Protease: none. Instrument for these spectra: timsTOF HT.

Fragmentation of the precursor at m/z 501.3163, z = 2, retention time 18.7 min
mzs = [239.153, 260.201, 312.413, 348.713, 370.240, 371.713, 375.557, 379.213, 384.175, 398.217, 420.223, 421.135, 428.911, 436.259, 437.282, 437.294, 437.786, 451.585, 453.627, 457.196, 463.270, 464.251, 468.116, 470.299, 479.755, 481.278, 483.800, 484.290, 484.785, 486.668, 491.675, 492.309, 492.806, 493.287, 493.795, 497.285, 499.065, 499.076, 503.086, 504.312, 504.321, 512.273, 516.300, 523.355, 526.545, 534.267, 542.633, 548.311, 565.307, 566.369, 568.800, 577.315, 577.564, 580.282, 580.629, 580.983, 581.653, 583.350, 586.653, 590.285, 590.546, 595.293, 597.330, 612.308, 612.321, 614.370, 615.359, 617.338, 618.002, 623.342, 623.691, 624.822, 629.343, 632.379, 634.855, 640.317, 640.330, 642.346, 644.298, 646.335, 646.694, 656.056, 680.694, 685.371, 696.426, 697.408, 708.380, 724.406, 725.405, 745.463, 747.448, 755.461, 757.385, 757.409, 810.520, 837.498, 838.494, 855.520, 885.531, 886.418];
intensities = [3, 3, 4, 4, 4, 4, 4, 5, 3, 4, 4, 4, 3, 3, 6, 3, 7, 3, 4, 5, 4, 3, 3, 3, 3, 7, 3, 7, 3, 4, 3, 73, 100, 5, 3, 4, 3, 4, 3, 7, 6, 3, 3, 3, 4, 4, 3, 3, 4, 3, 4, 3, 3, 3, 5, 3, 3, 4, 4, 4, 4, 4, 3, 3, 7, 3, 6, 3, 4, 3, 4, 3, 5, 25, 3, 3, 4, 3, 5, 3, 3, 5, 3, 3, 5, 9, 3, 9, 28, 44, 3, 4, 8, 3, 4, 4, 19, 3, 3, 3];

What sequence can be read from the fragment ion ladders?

The precursor m/z of 501.3163 at charge 2+ translates to a neutral mass of 1000.618 Da.

y series, C-terminal residue first, counted from water plus a proton (19.018):
y ion 504.321: +485.303 = an unassigned stretch
y ion 632.379: +128.058 = Q
y ion 745.463: +113.084 = L/I
MH+ - last y ion: 256.16 = a gap consistent with K + Q

b ions, from the N-terminus, starting at a proton (1.007):
b ion 629.343: +628.336 = an unassigned stretch
b ion 855.520: +226.177 = maybe L/I + L/I
From the last b ion to the whole peptide (MH+, less water): 128.09 = K

Between the cleavages of b 629.343 and y 504.321, by the precursor mass: 131.03 = M

The steps fix <gap 256.16>LQM<gap 226.177>K, where a mass stands for residues that they leave open. L stands for leucine or isoleucine, which have the same mass.

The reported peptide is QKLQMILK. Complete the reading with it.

256.16: QK, 256.154 by calculation
226.177: IL, 226.168 by calculation
The whole peptide comes to 1000.610 Da, against 1000.618 measured.

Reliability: confident, 99%
Fragment annotation: 492.309 precursor-H2O^2+; 745.463 y6; 725.405 b6-NH3; 632.379 y5; 481.278 b4-NH3; 612.321 b5-NH3; 504.321 y4; 437.282 y7^2+; 629.343 b5; 837.498 b7-H2O; 371.713 b6^2+; 855.520 b7; 239.153 b2-H2O